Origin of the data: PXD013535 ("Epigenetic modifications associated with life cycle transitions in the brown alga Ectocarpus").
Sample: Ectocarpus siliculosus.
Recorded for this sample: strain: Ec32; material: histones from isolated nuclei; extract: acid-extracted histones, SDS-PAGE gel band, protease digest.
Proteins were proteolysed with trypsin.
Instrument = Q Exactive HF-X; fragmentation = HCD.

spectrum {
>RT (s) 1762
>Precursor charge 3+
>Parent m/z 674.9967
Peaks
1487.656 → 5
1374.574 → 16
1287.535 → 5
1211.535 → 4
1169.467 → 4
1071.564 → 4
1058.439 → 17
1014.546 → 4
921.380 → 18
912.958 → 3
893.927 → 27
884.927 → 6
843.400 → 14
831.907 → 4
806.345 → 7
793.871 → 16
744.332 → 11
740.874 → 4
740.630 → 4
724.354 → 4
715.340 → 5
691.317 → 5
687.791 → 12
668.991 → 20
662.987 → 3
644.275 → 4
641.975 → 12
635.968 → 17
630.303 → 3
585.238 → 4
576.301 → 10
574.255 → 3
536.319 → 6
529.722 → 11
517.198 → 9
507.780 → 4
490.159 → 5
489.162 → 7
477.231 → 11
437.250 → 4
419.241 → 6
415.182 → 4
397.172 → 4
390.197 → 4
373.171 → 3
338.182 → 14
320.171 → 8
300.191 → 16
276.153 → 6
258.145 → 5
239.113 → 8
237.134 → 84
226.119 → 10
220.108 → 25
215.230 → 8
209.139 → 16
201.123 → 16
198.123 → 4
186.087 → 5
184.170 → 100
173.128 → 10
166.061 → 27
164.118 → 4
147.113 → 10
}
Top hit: VHTVVISTQHDDDVSNEK
Estimated confidence: 0.99
Could also be: n/a
Intensity explained: 62%
Cleavages seen: 17 of 17
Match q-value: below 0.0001
From protein: S-adenosylmethionine synthase (SAMS1, D7FN56)
Taxon: Ectocarpus siliculosus
Neutral mass: 2021.968 Da
What each peak is: [(147.113, "y1"), (276.153, "y2"), (390.197, "y3"), (477.231, "y4"), (576.301, "y5"), (691.317, "y6"), (806.345, "y7"), (921.380, "y8"), (1058.439, "y9"), (529.722, "y9^2"), (1287.535, "y11"), (644.275, "y11^2"), (1374.574, "y12"), (687.791, "y12^2"), (1487.656, "y13"), (744.332, "y13^2"), (793.871, "y14^2"), (843.400, "y15^2"), (893.927, "y16^2"), (641.975, "y17^3"), (237.134, "b2"), (338.182, "b3"), (437.250, "b4"), (536.319, "b5"), (419.241, "b8^2"), (258.145, "y2-H2O"), (373.171, "y3-NH3"), (1169.467, "y10-NH3"), (585.238, "y10-NH3^2"), (884.927, "y16-H2O^2"), (320.171, "b3-H2O"), (715.340, "b13-H2O^2"), (209.139, "a2"), (668.991, "precursor-H2O^3"), (173.128, "TV-CO internal"), (201.123, "TV internal"), (239.113, "HT internal"), (300.191, "TVV internal")]